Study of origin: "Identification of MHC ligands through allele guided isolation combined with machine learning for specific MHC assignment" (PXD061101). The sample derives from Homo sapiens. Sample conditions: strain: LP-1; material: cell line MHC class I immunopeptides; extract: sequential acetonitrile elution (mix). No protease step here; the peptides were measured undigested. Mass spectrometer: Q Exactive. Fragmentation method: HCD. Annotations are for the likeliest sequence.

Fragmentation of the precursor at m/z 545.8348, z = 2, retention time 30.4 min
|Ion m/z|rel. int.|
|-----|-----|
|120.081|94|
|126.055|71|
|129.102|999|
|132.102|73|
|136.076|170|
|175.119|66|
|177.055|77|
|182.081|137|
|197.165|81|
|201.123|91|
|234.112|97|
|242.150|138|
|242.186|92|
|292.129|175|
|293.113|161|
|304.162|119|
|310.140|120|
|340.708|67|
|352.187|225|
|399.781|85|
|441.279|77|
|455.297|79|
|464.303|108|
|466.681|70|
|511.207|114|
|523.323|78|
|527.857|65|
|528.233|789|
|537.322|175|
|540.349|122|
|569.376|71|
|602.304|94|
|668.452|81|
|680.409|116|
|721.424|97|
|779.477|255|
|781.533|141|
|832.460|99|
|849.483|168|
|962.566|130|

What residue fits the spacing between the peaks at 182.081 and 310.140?
The residue matching the gap of 128.059 is glutamine (Q), residue mass 128.059.

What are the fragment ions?
- 182.081: y1
- 310.140: y2
- 721.424: y6
- 849.483: y7
- 962.566: y8
- 242.186: b2
- 441.279: b4
- 569.376: b5
- 781.533: b7
- 455.297: b8^2
- 292.129: y2-18
- 293.113: y2-17
- 832.460: y7-17
- 537.322: parent-17^2
- 136.076: Y immonium

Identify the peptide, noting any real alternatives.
{"KLQAKVLQY": "99%"}

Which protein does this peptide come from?
Centrosome-associated protein CEP250 (CEP250, Q9BV73), residues 58 to 66.

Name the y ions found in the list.
y1, y2, y6, y7 and y8.

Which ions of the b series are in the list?
b2, b4, b5, b7 and b8.

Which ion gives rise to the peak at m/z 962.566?
The m/z 962.566 peak is y8, meaning the last 8 residues (LQAKVLQY), charge 1+.